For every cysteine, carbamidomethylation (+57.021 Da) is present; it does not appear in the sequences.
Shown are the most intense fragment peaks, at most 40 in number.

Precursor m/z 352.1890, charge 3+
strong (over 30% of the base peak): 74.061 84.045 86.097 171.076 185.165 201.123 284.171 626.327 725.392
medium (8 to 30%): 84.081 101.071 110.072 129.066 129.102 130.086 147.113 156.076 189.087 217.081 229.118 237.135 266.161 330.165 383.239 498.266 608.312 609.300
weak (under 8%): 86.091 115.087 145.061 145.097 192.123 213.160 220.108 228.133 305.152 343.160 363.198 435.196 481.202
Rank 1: TDIVQDVHK (99%)
Modified residues: none
Molecular formula: C45H75N13O16
Bond coverage: 7 of 8
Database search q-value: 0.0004
Measured neutral mass: 1053.545 Da
Order not fixed by the main ion series: T1-D2
Peak annotations: 147.113 (y1); 74.061 (y1^2); 284.171 (y2); 383.239 (y3); 192.123 (y3^2); 498.266 (y4); 626.327 (y5); 725.392 (y6); 363.198 (y6^2); 217.081 (b2); 330.165 (b3); 129.102 (y1-18); 130.086 (y1-17); 266.161 (y2-18); 608.312 (y5-18); 609.300 (y5-17); 305.152 (y5-17^2); 189.087 (a2); 185.165 (int. IV-28); 201.123 (int. DI-28); 213.160 (int. IV); 228.133 (int. VQ); 229.118 (int. DI); 237.135 (int. VH); 343.160 (int. VQD); 84.045 (imm(Q-17)); 84.081 (imm(K-17)); 86.097 (imm(L/I)); 101.071 (imm(Q)); 110.072 (imm(H))

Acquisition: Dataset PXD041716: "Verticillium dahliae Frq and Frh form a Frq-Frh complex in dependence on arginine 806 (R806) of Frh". The sample derives from Verticillium dahliae JR2. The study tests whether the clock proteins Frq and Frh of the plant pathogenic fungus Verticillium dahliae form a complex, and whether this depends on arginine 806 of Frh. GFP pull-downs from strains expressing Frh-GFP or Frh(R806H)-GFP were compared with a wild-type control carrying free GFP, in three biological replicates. Sample conditions: strain: JR2; material: mycelium; medium: simulated xylem medium; time: 2 days; extract: GFP pull-down eluate. Digestion enzyme: trypsin. These spectra were measured on Q Exactive HF. Fragments with a clear isotope pattern were recalculated as singly charged ions.